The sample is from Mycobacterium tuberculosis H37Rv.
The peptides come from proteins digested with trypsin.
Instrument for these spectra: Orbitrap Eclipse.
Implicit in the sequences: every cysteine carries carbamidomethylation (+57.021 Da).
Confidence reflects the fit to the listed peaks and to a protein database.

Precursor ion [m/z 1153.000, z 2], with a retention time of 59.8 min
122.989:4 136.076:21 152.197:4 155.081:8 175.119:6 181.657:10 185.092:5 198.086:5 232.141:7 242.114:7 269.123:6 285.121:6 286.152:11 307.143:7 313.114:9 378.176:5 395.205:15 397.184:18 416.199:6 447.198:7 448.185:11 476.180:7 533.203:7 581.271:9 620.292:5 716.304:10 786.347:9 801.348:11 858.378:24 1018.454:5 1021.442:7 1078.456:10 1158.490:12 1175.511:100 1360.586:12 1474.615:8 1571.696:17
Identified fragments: 175.119 [y1], 232.141 [y2], 395.205 [y3], 581.271 [y5], 801.348 [y7], 858.378 [y8], 1021.442 [y9], 1078.456 [y10], 1175.511 [y11], 1360.586 [y13], 1474.615 [y15], 1571.696 [y16], 786.347 [y16^2], 378.176 [y3-17], 1158.490 [y11-17], 198.086 [b2-18], 313.114 [b4-17], 476.180 [b5-17], 533.203 [b6-17], 716.304 [b8-18], 155.081 [internal GP], 185.092 [internal PS], 242.114 [internal GPS], 269.123 [internal PGGG], 397.184 [internal PGGGQ], 136.076 [imm. Y]
Top hit: QSGGYGPSPGGGQPGYGGYGEYGR
Probability: 99%
PTMs: none
Chemical formula: C100H137N29O35
Calculated mass: 2303.9832 Da
Explained intensity: 82%
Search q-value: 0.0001
From protein: FHA domain-containing protein FhaA (fhaA, P71590)
Neutral mass: 2303.985 Da